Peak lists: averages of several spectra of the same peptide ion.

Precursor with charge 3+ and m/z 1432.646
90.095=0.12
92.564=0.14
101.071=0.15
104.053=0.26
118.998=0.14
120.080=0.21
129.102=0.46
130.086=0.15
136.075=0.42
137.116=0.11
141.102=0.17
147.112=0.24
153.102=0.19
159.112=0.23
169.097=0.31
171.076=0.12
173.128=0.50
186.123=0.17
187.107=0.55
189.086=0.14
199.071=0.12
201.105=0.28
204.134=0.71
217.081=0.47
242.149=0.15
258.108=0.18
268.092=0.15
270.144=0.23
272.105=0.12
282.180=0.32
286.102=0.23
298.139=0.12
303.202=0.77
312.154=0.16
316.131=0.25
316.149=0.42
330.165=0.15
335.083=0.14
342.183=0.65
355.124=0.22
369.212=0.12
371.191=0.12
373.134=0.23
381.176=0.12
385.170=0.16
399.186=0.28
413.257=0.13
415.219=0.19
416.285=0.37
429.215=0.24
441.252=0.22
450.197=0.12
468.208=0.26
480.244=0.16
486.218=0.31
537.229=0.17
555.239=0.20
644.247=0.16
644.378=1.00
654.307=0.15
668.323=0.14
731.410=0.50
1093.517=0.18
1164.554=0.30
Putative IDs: {"VSIDTSSLQYENDDLMRPDFNNDDYAIACC(+57.02)VSPMIVGK": "90%"}
Modifications: carbamidomethylation on C30; Molecular formula: C182H283N47O65S4; Calculated mass: 4294.9167 Da; Matched intensity: 66%; Bonds covered: 10 of 37
Matched peaks:
101.07  imm. Q
104.05  imm. M
120.08  imm. F
129.10  y1-H2O
130.09  y1-NH3
136.08  imm. Y
147.11  y1
159.11  a2
169.10  b2-H2O
171.08  internal TS-H2O
186.12  y2-H2O
187.11  b2
189.09  internal TS
199.07  internal DT-H2O
204.13  y2
217.08  internal DT
242.15  internal LQ
282.18  b3-H2O
298.14  internal SID-H2O
303.20  y3
312.15  internal IDT-H2O
316.13  internal SPM
316.15  internal SID
330.17  internal IDT
335.08  internal ACC(+57.02)
342.18  internal PMI
415.22  b4
416.29  y4
429.22  internal SPMI
441.25  internal PMIV
644.38  y6
731.41  y7
1093.52  y10
1164.55  y11

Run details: Origin (species): Escherichia coli. Fragment ions were generated by HCD.